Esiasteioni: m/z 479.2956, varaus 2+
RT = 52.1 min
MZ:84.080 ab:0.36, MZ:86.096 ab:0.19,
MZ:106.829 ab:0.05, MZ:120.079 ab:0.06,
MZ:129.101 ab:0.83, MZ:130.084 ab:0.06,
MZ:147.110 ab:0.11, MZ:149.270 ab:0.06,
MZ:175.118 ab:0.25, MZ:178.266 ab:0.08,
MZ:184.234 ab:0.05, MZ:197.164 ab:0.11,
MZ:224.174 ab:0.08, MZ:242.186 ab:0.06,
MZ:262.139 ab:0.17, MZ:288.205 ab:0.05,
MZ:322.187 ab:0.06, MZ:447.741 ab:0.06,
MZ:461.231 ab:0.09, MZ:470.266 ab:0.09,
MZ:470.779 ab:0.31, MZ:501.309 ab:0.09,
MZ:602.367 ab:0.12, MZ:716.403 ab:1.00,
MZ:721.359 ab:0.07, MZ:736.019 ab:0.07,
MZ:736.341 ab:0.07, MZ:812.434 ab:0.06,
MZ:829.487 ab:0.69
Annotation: 84.080 is imm. K-NH3, 86.096 is imm. L/I, 175.118 is y1+, 224.174 is b2-H2O+, 242.186 is b2+, 288.205 is y2+, 470.779 is parent-NH3++, 501.309 is y4+, 602.367 is y5+, 716.403 is y6+, 829.487 is y7+
Top hit: KLNTNVIR - 0.99
Chemical formula: C41H76N14O12 | Calculated monoisotopic mass: 956.5767 Da | Precursor error: -0.1 ppm | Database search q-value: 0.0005 | Neutral mass: 956.577 Da

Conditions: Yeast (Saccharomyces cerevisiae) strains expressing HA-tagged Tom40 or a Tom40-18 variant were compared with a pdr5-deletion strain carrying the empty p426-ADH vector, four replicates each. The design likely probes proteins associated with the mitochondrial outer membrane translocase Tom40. Sample details: organism: Saccharomyces cerevisiae. The peptides come from proteins digested with trypsin. The data were collected using HCD fragmentation.